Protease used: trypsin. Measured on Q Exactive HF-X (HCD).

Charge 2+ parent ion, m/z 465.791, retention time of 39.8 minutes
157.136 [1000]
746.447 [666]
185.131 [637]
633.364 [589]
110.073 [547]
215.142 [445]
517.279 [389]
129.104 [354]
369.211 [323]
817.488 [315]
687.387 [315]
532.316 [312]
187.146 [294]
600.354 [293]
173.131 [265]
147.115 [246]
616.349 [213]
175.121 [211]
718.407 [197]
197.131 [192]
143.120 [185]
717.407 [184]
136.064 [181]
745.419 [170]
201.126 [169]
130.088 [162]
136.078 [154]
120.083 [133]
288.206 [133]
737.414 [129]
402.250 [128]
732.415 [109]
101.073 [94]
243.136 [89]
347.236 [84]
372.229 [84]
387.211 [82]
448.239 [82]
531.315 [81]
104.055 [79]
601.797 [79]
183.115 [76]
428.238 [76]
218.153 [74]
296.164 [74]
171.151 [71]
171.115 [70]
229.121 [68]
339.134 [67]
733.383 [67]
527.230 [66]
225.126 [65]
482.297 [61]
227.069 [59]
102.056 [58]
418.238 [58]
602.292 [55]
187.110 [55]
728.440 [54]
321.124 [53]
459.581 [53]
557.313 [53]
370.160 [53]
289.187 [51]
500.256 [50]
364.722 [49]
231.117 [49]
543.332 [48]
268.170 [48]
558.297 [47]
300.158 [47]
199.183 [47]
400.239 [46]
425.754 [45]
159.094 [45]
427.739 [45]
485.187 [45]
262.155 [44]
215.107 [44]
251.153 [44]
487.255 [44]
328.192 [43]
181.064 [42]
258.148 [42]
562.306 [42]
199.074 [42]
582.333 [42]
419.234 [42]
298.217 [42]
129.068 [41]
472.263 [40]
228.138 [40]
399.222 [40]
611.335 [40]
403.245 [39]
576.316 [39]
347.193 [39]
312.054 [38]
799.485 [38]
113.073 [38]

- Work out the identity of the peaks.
  * 147.115 = y1 +K
* 347.236 = y3 +SL
* 532.316 = y5 +GQ
* 633.364 = y6 +T
* 746.447 = y7 +L
* 817.488 = y8 +A
* 185.131 = b2 +LA
* 298.217 = b3 +L
* 129.104 = y1-18
* 130.088 = y1-17
* 258.148 = y5-17^2
* 728.440 = y7-18
* 364.722 = y7-18^2
* 799.485 = y8-18
* 400.239 = y8-18^2
* 157.136 = a2
* 101.073 = imm Q

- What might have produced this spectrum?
  LALTGQSLK - 0.98
Likely also present: ELAVDNIR (2+), giving y1 175.121, b2 243.136, y2 288.206, y3 402.250, y4 517.279, y5 616.349, y6 687.387